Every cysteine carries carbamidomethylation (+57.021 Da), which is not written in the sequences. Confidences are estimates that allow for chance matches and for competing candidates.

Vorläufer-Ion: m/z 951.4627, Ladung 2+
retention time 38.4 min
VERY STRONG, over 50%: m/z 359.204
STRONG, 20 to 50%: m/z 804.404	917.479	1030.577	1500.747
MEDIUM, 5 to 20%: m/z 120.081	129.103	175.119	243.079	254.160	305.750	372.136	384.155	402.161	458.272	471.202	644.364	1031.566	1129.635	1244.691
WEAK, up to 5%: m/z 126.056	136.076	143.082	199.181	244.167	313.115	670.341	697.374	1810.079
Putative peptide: AADGSPCNVLLCSVVPSR
Certainty: confident
Alternatives: -
Calculated mass: 1900.9135 Da
Matched intensity: 74%
Source protein: Lymphocyte antigen 6 complex locus protein G6f (LY6G6F, Q5SQ64)
Measured neutral mass: 1900.911 Da
Order taken from the database: D3-S5, P6-N8, S13-V14, P16-S17
Marked peaks: 175.119 [y1 +R]; 359.204 [y3 +PS]; 458.272 [y4 +V]; 644.364 [y6 +SV]; 804.404 [y7 +C]; 917.479 [y8 +L]; 1030.577 [y9 +L]; 1129.635 [y10 +V]; 1500.747 [y13 +PCN]; 143.082 [b2 +AA]; 402.161 [b5 +DGS]; 384.155 [b5-18]; 372.136 [int(PCN)]; 471.202 [int(PCNV)]; 697.374 [int(PCNVLL)]

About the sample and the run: This sample is of Homo sapiens origin. Sample conditions: material: HDL from plasma; clinical group: healthy control (potential kidney donor). Proteolytic enzyme: trypsin. MS/MS acquired on Q Exactive.